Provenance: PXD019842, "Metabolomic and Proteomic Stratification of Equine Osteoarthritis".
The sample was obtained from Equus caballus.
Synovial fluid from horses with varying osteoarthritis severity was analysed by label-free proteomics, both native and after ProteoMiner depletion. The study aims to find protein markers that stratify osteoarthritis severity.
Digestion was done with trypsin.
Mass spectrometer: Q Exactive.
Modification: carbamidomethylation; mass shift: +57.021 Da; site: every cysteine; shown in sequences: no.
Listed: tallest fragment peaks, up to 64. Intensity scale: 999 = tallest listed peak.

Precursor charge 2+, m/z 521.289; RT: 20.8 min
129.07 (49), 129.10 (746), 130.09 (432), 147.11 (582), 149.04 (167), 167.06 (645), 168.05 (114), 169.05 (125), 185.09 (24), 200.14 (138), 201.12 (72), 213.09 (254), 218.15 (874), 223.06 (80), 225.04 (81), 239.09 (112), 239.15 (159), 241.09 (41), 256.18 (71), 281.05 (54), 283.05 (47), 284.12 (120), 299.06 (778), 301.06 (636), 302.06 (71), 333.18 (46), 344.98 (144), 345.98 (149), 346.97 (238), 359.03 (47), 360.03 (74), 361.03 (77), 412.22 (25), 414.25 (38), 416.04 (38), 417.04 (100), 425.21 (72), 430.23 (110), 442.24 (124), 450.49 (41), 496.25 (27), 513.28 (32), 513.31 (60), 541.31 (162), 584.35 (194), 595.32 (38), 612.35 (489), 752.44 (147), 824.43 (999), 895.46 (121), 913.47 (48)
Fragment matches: 129.10 (y1-H2O); 130.09 (y1-NH3); 147.11 (y1); 185.09 (int. PD-CO); 200.14 (y2-H2O); 201.12 (y2-NH3); 213.09 (int. PD); 218.15 (y2); 239.15 (b2-NH3); 256.18 (b2); 284.12 (int. APD); 333.18 (y3); 412.22 (y4-H2O); 414.25 (a4); 425.21 (b4-NH3); 430.23 (y4); 442.24 (b4); 513.31 (a5); 541.31 (b5); 584.35 (a6); 595.32 (b6-NH3); 612.35 (b6); 824.43 (b8); 895.46 (b9)
First choice: VRGEVAPDAK (very strong)
Formula: C44H76N14O15 | Monoisotopic mass: 1040.5615 Da | Backbone bonds with an ion: 7 of 9 | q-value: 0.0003 | Order not shown by the fragments: V1-R2, G3-E4